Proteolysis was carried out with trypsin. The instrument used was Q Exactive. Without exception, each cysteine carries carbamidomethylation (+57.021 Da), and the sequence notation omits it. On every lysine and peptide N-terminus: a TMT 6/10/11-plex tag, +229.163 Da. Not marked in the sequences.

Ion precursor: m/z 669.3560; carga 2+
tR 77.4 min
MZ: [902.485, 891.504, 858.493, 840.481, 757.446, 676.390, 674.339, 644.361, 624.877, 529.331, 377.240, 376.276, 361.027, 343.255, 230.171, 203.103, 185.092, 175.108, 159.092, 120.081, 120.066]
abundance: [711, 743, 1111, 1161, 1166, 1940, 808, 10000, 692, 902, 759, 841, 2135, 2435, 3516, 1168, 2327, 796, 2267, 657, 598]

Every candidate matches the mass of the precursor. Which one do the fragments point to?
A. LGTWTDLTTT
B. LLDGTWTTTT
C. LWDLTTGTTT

The answer is C.

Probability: 99%
Interpreted peaks: b3+ (644.361); whole tag (230.171); b1+ (343.255); Imm-W (159.092); y2-H2O+ (203.103); b4+ (757.446); b5-H2O+ (840.481); b5+ (858.493); b2+ (529.331); y1+ (120.066)